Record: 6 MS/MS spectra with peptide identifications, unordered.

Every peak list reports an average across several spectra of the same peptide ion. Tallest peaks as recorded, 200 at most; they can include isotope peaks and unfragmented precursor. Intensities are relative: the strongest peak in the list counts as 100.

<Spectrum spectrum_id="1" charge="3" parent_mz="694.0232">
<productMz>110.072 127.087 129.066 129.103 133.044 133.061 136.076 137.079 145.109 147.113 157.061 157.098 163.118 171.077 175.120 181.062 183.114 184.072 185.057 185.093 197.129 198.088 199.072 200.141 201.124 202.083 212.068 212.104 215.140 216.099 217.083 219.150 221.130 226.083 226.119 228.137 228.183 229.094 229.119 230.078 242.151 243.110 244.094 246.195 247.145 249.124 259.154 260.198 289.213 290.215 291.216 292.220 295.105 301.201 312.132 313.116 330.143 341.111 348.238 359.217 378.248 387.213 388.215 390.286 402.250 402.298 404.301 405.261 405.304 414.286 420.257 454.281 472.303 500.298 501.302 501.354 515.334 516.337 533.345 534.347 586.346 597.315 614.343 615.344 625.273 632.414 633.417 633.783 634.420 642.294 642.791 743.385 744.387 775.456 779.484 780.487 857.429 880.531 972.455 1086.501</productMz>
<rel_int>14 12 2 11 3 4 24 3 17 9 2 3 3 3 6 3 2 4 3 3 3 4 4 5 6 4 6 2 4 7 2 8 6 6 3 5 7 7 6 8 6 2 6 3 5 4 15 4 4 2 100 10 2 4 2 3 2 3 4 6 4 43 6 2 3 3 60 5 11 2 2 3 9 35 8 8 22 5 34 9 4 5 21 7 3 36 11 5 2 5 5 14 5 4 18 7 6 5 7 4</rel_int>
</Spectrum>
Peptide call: (itraq4)-NQINENDNNTFVELK(itraq4)
Reliability: secure, 99%
PTMs: an iTRAQ 4-plex tag on the N-terminus and an iTRAQ 4-plex tag on K15; Intensity explained: 74%
Fragment assignments: y1 = 291.216, y2 = 404.301, y3 = 533.345, y4 = 632.414, y5 = 779.484, y6 = 880.531, b1 = 259.154, b2 = 387.213, b3 = 500.298, b4 = 614.343, b5 = 743.385, b6 = 857.429, b7 = 972.455, b8 = 1086.501, y3-H2O = 515.334, b4-NH3 = 597.315, a2 = 359.217, a3 = 472.303, a4 = 586.346, internal NT-H2O = 198.088, internal IN-CO = 200.141, internal VE-CO = 201.124, internal ND-CO = 202.083, internal NT = 216.099, internal FV-CO = 219.150, internal TF-CO = 221.130, internal NE-H2O = 226.083, internal IN = 228.137, internal NN = 229.094, internal VE = 229.119, internal ND = 230.078, internal QI = 242.151, internal NE = 244.094, internal FV = 247.145, internal TF = 249.124, internal NNT-H2O = 312.132, internal NNT = 330.143, tag ion = 145.109, y1 13C = 292.220, b2 13C = 388.215, y2 13C = 405.304, b3 13C = 501.302, y3-H2O 13C = 516.337, y3 13C = 534.347, b4 13C = 615.344, y4 13C = 633.417, y4 13C2 = 634.420, b5 13C = 744.387, y5 13C = 780.487

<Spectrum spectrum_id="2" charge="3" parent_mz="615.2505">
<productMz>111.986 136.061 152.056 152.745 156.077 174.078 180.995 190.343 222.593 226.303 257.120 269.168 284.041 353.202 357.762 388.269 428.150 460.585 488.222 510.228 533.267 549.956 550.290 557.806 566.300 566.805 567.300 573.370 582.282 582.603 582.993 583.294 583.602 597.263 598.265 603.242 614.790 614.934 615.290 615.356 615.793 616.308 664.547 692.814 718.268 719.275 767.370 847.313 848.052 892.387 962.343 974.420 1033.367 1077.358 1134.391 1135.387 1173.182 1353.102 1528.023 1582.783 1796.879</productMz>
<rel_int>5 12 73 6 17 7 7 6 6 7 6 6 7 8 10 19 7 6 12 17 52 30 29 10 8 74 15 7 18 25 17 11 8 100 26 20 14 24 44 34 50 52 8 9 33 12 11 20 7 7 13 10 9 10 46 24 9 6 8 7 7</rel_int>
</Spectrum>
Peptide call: (itraq4)-NNDDDEDDGISSTM(ox)R
Reliability: secure, 99%
PTMs: an iTRAQ 4-plex tag on the N-terminus and oxidation on M14; Intensity explained: 34%
Fragment assignments: y4 = 510.228, y5 = 597.263, y7 = 767.370, b3 = 488.222, b4 = 603.242, b5 = 718.268, b6 = 847.313, b7 = 962.343, b8 = 1077.358, b9 = 1134.391, y5-CH4SO = 533.267, y5 13C = 598.265, b5 13C = 719.275, b9 13C = 1135.387

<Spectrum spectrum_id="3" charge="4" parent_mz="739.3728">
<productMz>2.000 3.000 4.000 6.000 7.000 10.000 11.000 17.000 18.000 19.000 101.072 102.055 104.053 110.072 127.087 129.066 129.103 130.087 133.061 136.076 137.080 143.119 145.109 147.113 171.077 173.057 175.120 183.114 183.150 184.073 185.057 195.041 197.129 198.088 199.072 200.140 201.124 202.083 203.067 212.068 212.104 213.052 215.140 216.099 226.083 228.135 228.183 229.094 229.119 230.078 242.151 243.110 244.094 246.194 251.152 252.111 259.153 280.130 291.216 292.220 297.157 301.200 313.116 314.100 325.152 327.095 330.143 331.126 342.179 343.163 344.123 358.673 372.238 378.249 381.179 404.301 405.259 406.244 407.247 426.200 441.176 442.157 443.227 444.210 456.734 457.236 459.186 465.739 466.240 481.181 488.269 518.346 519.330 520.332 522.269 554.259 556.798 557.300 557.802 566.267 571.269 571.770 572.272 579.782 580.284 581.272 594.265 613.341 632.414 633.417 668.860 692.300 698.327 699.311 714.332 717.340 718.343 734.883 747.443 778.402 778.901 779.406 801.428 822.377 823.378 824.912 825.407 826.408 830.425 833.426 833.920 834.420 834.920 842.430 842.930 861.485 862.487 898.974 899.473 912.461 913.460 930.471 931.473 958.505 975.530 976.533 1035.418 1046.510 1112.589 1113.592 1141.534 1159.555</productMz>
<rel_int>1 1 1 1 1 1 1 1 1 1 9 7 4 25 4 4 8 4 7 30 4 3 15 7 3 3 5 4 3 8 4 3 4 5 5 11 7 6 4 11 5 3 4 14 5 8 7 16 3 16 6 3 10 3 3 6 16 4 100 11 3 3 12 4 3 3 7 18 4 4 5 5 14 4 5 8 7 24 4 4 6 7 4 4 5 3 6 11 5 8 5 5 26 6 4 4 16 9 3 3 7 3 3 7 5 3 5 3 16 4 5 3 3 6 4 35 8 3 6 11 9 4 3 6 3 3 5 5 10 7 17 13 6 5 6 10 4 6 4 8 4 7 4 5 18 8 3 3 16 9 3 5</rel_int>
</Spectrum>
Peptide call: (itraq4)-NLDNDITNNIQSDQIHNNDILDK(itraq4)
Reliability: secure, 99%
PTMs: an iTRAQ 4-plex tag on the N-terminus and an iTRAQ 4-plex tag on K23; Intensity explained: 65%
Fragment assignments: y1 = 291.216, y2 = 406.244, y3 = 519.330, y4 = 632.414, y5 = 747.443, y6 = 861.485, y7 = 975.530, y7 2+ = 488.269, y8 = 1112.589, y8 2+ = 556.798, y9 2+ = 613.341, y11 2+ = 734.883, y12 2+ = 778.402, y13 2+ = 842.430, y14 2+ = 898.974, b1 = 259.153, b2 = 372.238, b7 = 930.471, y7-NH3 = 958.505, y10-NH3 2+ = 668.860, y13-H2O 2+ = 833.426, y13-NH3 2+ = 833.920, b5-H2O = 698.327, b5-NH3 = 699.311, b7-H2O = 912.461, b9-NH3 = 1141.534, internal SD-H2O = 185.057, internal IT-H2O = 197.129, internal TN-H2O = 198.088, internal NI-CO = 200.140, internal LD-CO = 201.124, internal DN-CO = 202.083, internal SD = 203.067, internal IT = 215.140, internal TN = 216.099, internal NI = 228.135, internal NN = 229.094, internal LD = 229.119, internal DN = 230.078, internal IQ = 242.151, internal DQ = 244.094, internal IH = 251.152, internal HN = 252.111, internal QSD-H2O = 313.116, internal TNN = 330.143, internal QSD = 331.126, internal NNI = 342.179, internal LDN = 343.163, internal NND = 344.123, internal ITNN = 443.227, internal NDIT = 444.210, internal DILD = 457.236, internal QSDQ = 459.186, internal HNND = 481.181, Imm-Q = 101.072, Imm-H = 110.072, tag ion = 145.109, y1 13C = 292.220, y2 13C = 407.247, y3 13C = 520.332, y8 2+ 13C = 557.300, y8 2+ 13C2 = 557.802, y4 13C = 633.417, y12 2+ 13C = 778.901, y12 2+ 13C2 = 779.406, y13-NH3 2+ 13C = 834.420, y13-NH3 2+ 13C2 = 834.920, y13 2+ 13C = 842.930, y6 13C = 862.487, y14 2+ 13C = 899.473, b7-H2O 13C = 913.460, b7 13C = 931.473, y7 13C = 976.533, y8 13C = 1113.592

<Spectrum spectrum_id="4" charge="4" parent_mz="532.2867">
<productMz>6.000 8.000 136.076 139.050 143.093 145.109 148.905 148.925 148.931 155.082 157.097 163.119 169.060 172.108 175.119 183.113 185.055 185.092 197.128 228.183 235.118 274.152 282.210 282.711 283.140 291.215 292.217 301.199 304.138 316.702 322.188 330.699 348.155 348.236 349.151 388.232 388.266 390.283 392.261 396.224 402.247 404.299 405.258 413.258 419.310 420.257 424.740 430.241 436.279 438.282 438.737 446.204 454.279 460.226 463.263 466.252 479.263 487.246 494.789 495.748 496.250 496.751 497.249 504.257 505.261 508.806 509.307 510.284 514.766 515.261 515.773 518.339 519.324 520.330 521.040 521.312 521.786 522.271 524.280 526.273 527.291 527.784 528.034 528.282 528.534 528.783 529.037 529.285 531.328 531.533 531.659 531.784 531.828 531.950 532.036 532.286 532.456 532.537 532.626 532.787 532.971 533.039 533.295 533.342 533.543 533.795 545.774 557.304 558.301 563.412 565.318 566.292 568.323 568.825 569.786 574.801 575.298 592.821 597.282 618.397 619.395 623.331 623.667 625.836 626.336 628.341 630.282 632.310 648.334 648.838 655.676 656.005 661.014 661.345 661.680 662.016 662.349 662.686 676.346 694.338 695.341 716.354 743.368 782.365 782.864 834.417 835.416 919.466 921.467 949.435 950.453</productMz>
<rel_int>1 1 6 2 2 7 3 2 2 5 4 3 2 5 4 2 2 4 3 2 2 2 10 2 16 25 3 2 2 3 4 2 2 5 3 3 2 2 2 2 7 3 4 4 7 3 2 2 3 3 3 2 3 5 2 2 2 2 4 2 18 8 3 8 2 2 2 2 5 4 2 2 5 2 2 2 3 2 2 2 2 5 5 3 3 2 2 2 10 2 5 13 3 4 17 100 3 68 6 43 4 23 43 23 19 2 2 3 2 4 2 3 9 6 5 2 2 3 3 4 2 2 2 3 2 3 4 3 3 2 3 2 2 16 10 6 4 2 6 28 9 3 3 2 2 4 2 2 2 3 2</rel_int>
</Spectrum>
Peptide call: (itraq4)-NK(itraq4)ESEDFYFDK(itraq4)K(itraq4)
Reliability: secure, 99%
PTMs: an iTRAQ 4-plex tag on the N-terminus, an iTRAQ 4-plex tag on K2, an iTRAQ 4-plex tag on K11 and an iTRAQ 4-plex tag on K12; Intensity explained: 44%
Fragment assignments: y1 = 291.215, y2 = 563.412, y2 2+ = 282.210, y4 2+ = 413.258, y5 2+ = 494.789, y6 2+ = 568.323, y7 2+ = 625.836, y11 3+ = 623.331, b3 2+ = 330.699, b5 2+ = 438.737, b6 2+ = 496.250, b7 2+ = 569.786, b10 2+ = 782.365, b3-NH3 2+ = 322.188, b6-H2O 2+ = 487.246, p-H2O 4+ = 527.784, p-NH3 4+ = 528.034, p 4+ = 532.286, Imm-Y = 136.076, tag ion = 145.109, y2 2+ 13C = 282.711, y1 13C = 292.217, b6 2+ 13C = 496.751, b6 2+ 13C2 = 497.249, p-NH3 4+ 13C = 528.282, p-NH3 4+ 13C2 = 528.534, p-NH3 4+ 13C3 = 528.783, p 4+ 13C = 532.537, p 4+ 13C2 = 532.787, p 4+ 13C3 = 533.039, y6 2+ 13C = 568.825, y11 3+ 13C = 623.667, y7 2+ 13C = 626.336, b10 2+ 13C = 782.864

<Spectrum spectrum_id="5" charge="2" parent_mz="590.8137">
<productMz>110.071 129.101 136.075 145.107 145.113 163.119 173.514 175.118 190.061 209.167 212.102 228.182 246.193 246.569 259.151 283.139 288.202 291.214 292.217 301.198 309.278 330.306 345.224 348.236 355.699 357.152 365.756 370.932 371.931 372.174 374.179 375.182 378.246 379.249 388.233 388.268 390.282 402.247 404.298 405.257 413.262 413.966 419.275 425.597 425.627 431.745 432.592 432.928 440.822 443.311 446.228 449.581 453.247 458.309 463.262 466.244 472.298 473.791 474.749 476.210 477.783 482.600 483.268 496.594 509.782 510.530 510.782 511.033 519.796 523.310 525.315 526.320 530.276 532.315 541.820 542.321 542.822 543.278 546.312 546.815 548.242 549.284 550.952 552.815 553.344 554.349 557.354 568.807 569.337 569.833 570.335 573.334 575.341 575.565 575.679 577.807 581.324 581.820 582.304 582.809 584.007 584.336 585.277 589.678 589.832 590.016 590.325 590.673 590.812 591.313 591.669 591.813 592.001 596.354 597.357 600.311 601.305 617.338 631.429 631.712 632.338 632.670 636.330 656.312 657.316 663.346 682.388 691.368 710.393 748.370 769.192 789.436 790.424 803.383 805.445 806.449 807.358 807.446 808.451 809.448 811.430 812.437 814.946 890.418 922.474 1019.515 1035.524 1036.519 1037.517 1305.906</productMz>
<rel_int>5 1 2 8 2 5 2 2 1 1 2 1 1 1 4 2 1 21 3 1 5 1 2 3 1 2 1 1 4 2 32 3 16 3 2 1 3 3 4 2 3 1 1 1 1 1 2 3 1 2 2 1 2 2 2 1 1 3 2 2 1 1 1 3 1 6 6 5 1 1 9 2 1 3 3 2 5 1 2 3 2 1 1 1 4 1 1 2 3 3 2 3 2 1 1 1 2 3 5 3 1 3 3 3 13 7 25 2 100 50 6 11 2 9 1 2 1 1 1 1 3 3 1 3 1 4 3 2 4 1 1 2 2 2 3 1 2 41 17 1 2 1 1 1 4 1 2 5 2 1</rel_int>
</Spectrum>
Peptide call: (itraq4)-NDPNAFSK(itraq4)
Reliability: secure, 99%
PTMs: an iTRAQ 4-plex tag on the N-terminus and an iTRAQ 4-plex tag on K8; Intensity explained: 56%
Fragment assignments: y1 = 291.214, y2 = 378.246, y3 = 525.315, y4 = 596.354, y5 = 710.393, y5 2+ = 355.699, y6 = 807.446, y7 = 922.474, b1 = 259.151, b2 = 374.179, b4 = 585.277, b5 = 656.312, b6 = 803.383, b7 = 890.418, y6-H2O = 789.436, y6-NH3 = 790.424, b2-NH3 = 357.152, p-NH3 2+ = 582.304, p 2+ = 590.812, internal PN = 212.102, internal PNA = 283.139, tag ion = 145.107, y1 13C = 292.217, b2 13C = 375.182, y2 13C = 379.249, y3 13C = 526.320, p-NH3 2+ 13C = 582.809, p 2+ 13C = 591.313, p 2+ 13C2 = 591.813, y4 13C = 597.357, b5 13C = 657.316, y6 13C = 808.451, y6 13C2 = 809.448

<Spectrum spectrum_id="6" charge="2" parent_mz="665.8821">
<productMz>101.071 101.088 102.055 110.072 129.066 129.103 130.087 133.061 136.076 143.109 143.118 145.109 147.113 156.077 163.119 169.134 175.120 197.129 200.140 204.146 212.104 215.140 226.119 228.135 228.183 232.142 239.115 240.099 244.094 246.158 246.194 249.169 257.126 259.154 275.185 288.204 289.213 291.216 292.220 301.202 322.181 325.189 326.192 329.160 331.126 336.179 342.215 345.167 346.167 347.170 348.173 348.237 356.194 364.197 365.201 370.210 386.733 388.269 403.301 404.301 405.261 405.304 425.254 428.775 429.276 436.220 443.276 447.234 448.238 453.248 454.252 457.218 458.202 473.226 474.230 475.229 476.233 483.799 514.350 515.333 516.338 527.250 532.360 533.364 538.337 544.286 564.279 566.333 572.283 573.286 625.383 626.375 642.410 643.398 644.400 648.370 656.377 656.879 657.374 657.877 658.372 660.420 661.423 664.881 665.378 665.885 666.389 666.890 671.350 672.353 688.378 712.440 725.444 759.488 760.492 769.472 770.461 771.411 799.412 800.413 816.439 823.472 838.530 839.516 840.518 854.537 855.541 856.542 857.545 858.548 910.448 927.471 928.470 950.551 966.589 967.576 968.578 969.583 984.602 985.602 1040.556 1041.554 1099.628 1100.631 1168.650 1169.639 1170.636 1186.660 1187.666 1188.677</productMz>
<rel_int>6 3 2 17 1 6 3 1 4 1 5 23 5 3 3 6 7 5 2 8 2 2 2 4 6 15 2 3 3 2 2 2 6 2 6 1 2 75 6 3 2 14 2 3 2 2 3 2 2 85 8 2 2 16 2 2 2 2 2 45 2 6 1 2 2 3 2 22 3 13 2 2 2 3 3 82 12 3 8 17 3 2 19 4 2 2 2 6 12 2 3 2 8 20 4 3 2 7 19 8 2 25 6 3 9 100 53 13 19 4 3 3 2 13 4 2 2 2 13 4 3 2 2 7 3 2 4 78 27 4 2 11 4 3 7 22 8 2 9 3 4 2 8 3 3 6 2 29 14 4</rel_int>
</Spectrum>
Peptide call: (itraq4)-SDQPVQQLK(itraq4)
Reliability: secure, 99%
PTMs: an iTRAQ 4-plex tag on the N-terminus and an iTRAQ 4-plex tag on K9; Intensity explained: 80%
Fragment assignments: y1 = 291.216, y2 = 404.301, y3 = 532.360, y4 = 660.420, y5 = 759.488, y6 = 856.542, y6 2+ = 428.775, y7 = 984.602, y8 = 1099.628, b1 = 232.142, b2 = 347.170, b3 = 475.229, b4 = 572.283, b5 = 671.350, b6 = 799.412, b7 = 927.471, b8 = 1040.556, y3-H2O = 514.350, y3-NH3 = 515.333, y4-H2O = 642.410, y4-NH3 = 643.398, y6-NH3 = 839.516, y7-NH3 = 967.576, b2-H2O = 329.160, b3-H2O = 457.218, b3-NH3 = 458.202, b7-NH3 = 910.448, a1 = 204.146, a3 = 447.234, a4 = 544.286, a6 = 771.411, p-H2O 2+ = 656.879, p-NH3 2+ = 657.374, p 2+ = 665.885, internal PV-CO = 169.134, internal PV = 197.129, internal VQ-CO = 200.140, internal QP = 226.119, internal VQ = 228.135, internal DQ = 244.094, internal QQ = 257.126, internal QPV = 325.189, internal VQQ = 356.194, internal QQL = 370.210, internal QPVQ = 453.248, internal PVQQL = 566.333, Imm-Q = 101.071, tag ion = 145.109, y1 13C = 292.220, internal QPV 13C = 326.192, b2 13C = 348.173, y2 13C = 405.304, y6 2+ 13C = 429.276, a3 13C = 448.238, internal QPVQ 13C = 454.252, b3 13C = 476.233, y3-NH3 13C = 516.338, y3 13C = 533.364, b4 13C = 573.286, y4-NH3 13C = 644.400, p-NH3 2+ 13C = 657.877, p-NH3 2+ 13C2 = 658.372, y4 13C = 661.423, p 2+ 13C = 666.389, p 2+ 13C2 = 666.890, b5 13C = 672.353, y5 13C = 760.492, b6 13C = 800.413, y6-NH3 13C = 840.518, y6 13C = 857.545, y6 13C2 = 858.548, b7 13C = 928.470, y7-NH3 13C = 968.578, y7-NH3 13C2 = 969.583, y7 13C = 985.602, b8 13C = 1041.554, y8 13C = 1100.631

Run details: Taxon: Plasmodium falciparum. Fragmentation type: HCD.